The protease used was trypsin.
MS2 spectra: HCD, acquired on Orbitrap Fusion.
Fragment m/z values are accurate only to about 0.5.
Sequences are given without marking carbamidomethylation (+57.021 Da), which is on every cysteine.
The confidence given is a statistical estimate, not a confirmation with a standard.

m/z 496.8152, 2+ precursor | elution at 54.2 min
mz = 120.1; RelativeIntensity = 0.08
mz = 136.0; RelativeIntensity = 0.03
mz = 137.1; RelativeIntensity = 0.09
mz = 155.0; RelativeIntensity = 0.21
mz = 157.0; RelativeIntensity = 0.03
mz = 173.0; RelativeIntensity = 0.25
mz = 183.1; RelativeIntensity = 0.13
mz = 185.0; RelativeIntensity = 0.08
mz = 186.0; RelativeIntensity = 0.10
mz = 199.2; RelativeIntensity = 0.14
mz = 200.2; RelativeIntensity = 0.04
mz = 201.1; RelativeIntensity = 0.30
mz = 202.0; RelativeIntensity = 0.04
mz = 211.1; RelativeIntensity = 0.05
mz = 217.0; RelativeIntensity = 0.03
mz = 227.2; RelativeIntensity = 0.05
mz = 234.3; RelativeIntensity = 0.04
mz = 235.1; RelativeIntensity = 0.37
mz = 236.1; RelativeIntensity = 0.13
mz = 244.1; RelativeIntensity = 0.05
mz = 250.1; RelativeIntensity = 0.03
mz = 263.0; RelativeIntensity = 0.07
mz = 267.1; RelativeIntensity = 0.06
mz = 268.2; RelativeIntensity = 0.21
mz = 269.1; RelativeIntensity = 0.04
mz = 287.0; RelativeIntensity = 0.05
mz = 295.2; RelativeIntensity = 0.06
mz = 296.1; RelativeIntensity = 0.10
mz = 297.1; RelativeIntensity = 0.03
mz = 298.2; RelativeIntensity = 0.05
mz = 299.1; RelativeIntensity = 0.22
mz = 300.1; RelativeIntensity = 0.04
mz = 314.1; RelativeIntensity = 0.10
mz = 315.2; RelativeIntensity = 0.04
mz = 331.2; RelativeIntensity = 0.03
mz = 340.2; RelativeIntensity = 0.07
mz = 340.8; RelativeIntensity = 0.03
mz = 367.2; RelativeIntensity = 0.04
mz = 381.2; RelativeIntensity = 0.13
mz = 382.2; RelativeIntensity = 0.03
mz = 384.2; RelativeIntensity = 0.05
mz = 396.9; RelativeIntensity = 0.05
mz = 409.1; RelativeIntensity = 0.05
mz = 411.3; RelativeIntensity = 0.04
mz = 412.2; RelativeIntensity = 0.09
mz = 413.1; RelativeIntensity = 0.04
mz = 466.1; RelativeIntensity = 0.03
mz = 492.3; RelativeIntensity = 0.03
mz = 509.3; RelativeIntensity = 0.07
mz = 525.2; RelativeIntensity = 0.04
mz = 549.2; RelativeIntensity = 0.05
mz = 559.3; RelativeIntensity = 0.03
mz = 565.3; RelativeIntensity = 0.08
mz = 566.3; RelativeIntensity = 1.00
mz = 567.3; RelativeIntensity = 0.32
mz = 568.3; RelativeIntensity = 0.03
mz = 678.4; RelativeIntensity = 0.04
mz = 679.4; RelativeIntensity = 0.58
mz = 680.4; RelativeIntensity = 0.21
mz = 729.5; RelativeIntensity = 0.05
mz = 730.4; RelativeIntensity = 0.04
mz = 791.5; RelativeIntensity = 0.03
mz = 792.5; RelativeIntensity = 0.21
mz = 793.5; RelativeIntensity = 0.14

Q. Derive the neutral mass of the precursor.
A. The m/z less the proton mass (1.00728), all multiplied by 2, is 991.616 Da.

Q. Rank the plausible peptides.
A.
1. EALLGQLLK[Label:13C(6)15N(2)] (confident)

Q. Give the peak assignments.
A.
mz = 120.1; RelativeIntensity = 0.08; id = ?
mz = 136.0; RelativeIntensity = 0.03; id = ?
mz = 137.1; RelativeIntensity = 0.09; id = y1-H2O
mz = 155.0; RelativeIntensity = 0.21; id = y1
mz = 157.0; RelativeIntensity = 0.03; id = ?
mz = 173.0; RelativeIntensity = 0.25; id = a2
mz = 183.1; RelativeIntensity = 0.13; id = b2-H2O
mz = 185.0; RelativeIntensity = 0.08; id = ?
mz = 186.0; RelativeIntensity = 0.10; id = ?
mz = 199.2; RelativeIntensity = 0.14; id = ?
mz = 200.2; RelativeIntensity = 0.04; id = ?
mz = 201.1; RelativeIntensity = 0.30; id = b2
mz = 202.0; RelativeIntensity = 0.04; id = ?
mz = 211.1; RelativeIntensity = 0.05; id = ?
mz = 217.0; RelativeIntensity = 0.03; id = ?
mz = 227.2; RelativeIntensity = 0.05; id = ?
mz = 234.3; RelativeIntensity = 0.04; id = ?
mz = 235.1; RelativeIntensity = 0.37; id = ?
mz = 236.1; RelativeIntensity = 0.13; id = ?
mz = 244.1; RelativeIntensity = 0.05; id = ?
mz = 250.1; RelativeIntensity = 0.03; id = y2-H2O
mz = 263.0; RelativeIntensity = 0.07; id = ?
mz = 267.1; RelativeIntensity = 0.06; id = ?
mz = 268.2; RelativeIntensity = 0.21; id = y2
mz = 269.1; RelativeIntensity = 0.04; id = ?
mz = 287.0; RelativeIntensity = 0.05; id = ?
mz = 295.2; RelativeIntensity = 0.06; id = ?
mz = 296.1; RelativeIntensity = 0.10; id = b3-H2O
mz = 297.1; RelativeIntensity = 0.03; id = ?
mz = 298.2; RelativeIntensity = 0.05; id = ?
mz = 299.1; RelativeIntensity = 0.22; id = ?
mz = 300.1; RelativeIntensity = 0.04; id = ?
mz = 314.1; RelativeIntensity = 0.10; id = b3
mz = 315.2; RelativeIntensity = 0.04; id = ?
mz = 331.2; RelativeIntensity = 0.03; id = ?
mz = 340.2; RelativeIntensity = 0.07; id = y6++
mz = 340.8; RelativeIntensity = 0.03; id = ?
mz = 367.2; RelativeIntensity = 0.04; id = ?
mz = 381.2; RelativeIntensity = 0.13; id = y3
mz = 382.2; RelativeIntensity = 0.03; id = y3 M+1
mz = 384.2; RelativeIntensity = 0.05; id = ?
mz = 396.9; RelativeIntensity = 0.05; id = ?
mz = 409.1; RelativeIntensity = 0.05; id = b4-H2O
mz = 411.3; RelativeIntensity = 0.04; id = ?
mz = 412.2; RelativeIntensity = 0.09; id = ?
mz = 413.1; RelativeIntensity = 0.04; id = ?
mz = 466.1; RelativeIntensity = 0.03; id = b5-H2O
mz = 492.3; RelativeIntensity = 0.03; id = y4-NH3
mz = 509.3; RelativeIntensity = 0.07; id = y4
mz = 525.2; RelativeIntensity = 0.04; id = ?
mz = 549.2; RelativeIntensity = 0.05; id = ?
mz = 559.3; RelativeIntensity = 0.03; id = ?
mz = 565.3; RelativeIntensity = 0.08; id = ?
mz = 566.3; RelativeIntensity = 1.00; id = y5
mz = 567.3; RelativeIntensity = 0.32; id = y5 M+1
mz = 568.3; RelativeIntensity = 0.03; id = ?
mz = 678.4; RelativeIntensity = 0.04; id = ?
mz = 679.4; RelativeIntensity = 0.58; id = y6
mz = 680.4; RelativeIntensity = 0.21; id = y6 M+1
mz = 729.5; RelativeIntensity = 0.05; id = ?
mz = 730.4; RelativeIntensity = 0.04; id = ?
mz = 791.5; RelativeIntensity = 0.03; id = ?
mz = 792.5; RelativeIntensity = 0.21; id = y7
mz = 793.5; RelativeIntensity = 0.14; id = y7 M+1

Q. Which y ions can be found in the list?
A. y1, y2, y3, y4, y5, y6 and y7.

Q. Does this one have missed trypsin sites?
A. Count: 0.

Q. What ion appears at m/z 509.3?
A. m/z: 509.3 | Ion: y4 | Description: the last 4 residues (QLLK), charge 1+